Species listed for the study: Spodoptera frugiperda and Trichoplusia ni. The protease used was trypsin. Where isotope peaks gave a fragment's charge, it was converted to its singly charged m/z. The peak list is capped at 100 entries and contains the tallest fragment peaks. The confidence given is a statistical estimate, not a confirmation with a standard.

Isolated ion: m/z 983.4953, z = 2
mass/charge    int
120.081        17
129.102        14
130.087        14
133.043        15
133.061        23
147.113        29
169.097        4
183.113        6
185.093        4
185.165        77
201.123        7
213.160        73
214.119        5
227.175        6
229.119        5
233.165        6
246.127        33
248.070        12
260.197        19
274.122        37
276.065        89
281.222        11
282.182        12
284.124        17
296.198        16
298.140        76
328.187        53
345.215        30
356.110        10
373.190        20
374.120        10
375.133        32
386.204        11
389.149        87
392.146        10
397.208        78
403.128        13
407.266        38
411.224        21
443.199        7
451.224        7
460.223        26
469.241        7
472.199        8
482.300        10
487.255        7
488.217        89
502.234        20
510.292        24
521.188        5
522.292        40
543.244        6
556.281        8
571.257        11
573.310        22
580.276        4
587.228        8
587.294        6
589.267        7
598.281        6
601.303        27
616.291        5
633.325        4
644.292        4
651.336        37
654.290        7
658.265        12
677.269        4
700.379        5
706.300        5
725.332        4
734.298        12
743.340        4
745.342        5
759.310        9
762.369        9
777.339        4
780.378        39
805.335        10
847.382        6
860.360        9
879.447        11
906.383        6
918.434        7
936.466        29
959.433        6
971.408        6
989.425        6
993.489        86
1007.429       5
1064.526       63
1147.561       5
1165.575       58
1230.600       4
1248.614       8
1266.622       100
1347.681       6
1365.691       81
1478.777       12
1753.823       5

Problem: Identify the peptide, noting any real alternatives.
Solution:
1. LVDC(cam)IVTTAGGVEEDFIK [near certain, 99%]

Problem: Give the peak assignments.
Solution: 120.081 is immonium F, 129.102 is y1-H2O, 130.087 is y1-NH3, 133.043 is immonium C(cam), 147.113 is y1, 183.113 is internal VT-H2O, 185.165 is a2, 201.123 is internal VT, 213.160 is b2, 214.119 is internal GGV, 229.119 is internal VE, 246.127 is internal C(cam)I-CO, 248.070 is internal DC(cam)-CO, 260.197 is y2, 274.122 is internal C(cam)I, 276.065 is internal DC(cam), 328.187 is b3, 356.110 is internal EED-H2O, 373.190 is internal C(cam)IV, 374.120 is internal EED, 375.133 is internal VDC(cam), 389.149 is internal DC(cam)I, 392.146 is internal EDF, 407.266 is y3, 460.223 is a4, 488.217 is b4, 521.188 is internal EEDF, 522.292 is y4, 573.310 is a5, 601.303 is b5, 633.325 is y5-H2O, 651.336 is y5, 762.369 is y6-H2O, 780.378 is y6, 879.447 is y7, 918.434 is y17-NH3 2+, 936.466 is y8, 993.489 is y9, 1064.526 is y10, 1147.561 is y11-H2O, 1165.575 is y11, 1248.614 is y12-H2O, 1266.622 is y12, 1347.681 is y13-H2O, 1365.691 is y13, 1478.777 is y14, 1753.823 is y16

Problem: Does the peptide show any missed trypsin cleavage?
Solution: Zero missed sites.

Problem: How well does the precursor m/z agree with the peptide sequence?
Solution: Calculated m/z 983.4955 implies an error of -0.2 ppm.

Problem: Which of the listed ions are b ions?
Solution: b2, b3, b4 and b5.